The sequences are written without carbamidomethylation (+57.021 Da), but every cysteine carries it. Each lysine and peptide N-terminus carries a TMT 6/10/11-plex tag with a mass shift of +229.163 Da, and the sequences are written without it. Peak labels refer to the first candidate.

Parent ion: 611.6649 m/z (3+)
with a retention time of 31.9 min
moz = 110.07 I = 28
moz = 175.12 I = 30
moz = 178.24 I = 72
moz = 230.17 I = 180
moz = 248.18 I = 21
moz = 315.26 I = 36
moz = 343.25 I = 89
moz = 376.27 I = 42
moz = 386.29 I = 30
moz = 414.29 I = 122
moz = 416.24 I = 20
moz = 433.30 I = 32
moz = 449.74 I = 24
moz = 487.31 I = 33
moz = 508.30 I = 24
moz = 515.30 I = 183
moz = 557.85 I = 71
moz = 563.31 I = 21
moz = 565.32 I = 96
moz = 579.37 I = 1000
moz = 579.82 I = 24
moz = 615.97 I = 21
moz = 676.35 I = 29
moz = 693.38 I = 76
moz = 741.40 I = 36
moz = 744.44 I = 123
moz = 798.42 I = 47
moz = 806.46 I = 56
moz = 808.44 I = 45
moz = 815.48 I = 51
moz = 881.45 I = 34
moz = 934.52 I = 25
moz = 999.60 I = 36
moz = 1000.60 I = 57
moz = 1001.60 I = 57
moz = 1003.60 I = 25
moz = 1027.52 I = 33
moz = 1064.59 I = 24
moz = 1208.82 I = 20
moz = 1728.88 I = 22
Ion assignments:
175.12 y1 +R
508.30 y4 +PVH
565.32 y5 +G
693.38 y6 +Q
806.46 y7 +L
934.52 y8 +Q
416.24 b2 +EG
515.30 b3 +V
741.40 b5 +PE
798.42 b6 +G
1027.52 b8 +TQ
676.35 y6-NH3
881.45 b7-H2O
487.31 a3
110.07 imm. H
230.17 tag ion
Assignment: EGVPEGTQLQGPVHR, 99%
Chemical formula: C76[13C]4H130N23[15N]O25; Calculated monoisotopic mass: 1831.9743 Da; Precursor error: -0.8 ppm; Explained intensity: 31%; Backbone bonds with an ion: 10 of 14; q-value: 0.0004; Protein match: CSD domain-containing protein (YBX3, A0ABI7ZP35); Location: 269-283; Residues the ladder does not order: E1-G2, P4-E5, P12-H14

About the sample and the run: The material is from Felis catus. The sample: material: kidney cortex. Digested with trypsin. These spectra were measured on Orbitrap Fusion Lumos.